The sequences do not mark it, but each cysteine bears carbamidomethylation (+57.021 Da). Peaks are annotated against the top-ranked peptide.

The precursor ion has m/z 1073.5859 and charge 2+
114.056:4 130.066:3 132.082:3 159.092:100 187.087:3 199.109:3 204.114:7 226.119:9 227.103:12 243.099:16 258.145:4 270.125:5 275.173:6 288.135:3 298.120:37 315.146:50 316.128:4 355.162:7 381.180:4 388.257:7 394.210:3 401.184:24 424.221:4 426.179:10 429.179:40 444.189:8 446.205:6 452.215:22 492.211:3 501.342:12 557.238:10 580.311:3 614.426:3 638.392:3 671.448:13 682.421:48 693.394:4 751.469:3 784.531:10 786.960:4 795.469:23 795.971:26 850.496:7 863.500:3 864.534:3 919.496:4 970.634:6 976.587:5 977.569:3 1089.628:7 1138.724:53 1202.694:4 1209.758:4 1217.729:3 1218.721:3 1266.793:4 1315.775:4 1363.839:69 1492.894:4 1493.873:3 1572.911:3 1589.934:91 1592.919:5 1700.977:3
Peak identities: {"275.173": "y2 +QK", "388.257": "y3 +L", "501.342": "y4 +L", "614.426": "y5 +L", "671.448": "y6 +G", "784.531": "y7 +L", "970.634": "y9 +SV", "1138.724": "y11 +PA", "1209.758": "y12 +A", "1266.793": "y13 +G", "1363.839": "y14 +P", "682.421": "y14^2", "1589.934": "y16 +PE", "795.469": "y16^2", "114.056": "b1 +[+42.0106]-A", "243.099": "b2 +E", "429.179": "b3 +W", "557.238": "b4 +Q", "258.145": "y2-NH3", "1572.911": "y16-NH3", "786.960": "y16-NH3^2", "1700.977": "y17-NH3", "850.496": "y17-H2O^2", "401.184": "a3", "199.109": "internal PE-CO", "226.119": "internal QP", "227.103": "internal PE", "288.135": "internal EW-CO", "298.120": "internal EW-H2O", "315.146": "internal WQ", "316.128": "internal EW", "355.162": "internal QPE", "381.180": "internal PEPG", "394.210": "internal PGAPA", "426.179": "internal EWQ-H2O", "444.189": "internal EWQ", "452.215": "internal QPEP", "159.092": "immonium W", "795.971": "y16^2 iso1"}
Proposed peptide: [+42.0106]-AEWQPEPGAPASVLGLLLQK [firm]
Mods: acetylation on the N-terminus
Elemental formula: C99H156N24O29
Theoretical neutral mass: 2145.1470 Da
Taxon: Homo sapiens
Neutral mass: 2145.157 Da
Order not fixed by the main ion series: P5-E6, P10-A11, S12-V13, Q19-K20

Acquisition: This one is from Homo sapiens. Note that fragmentation was by HCD.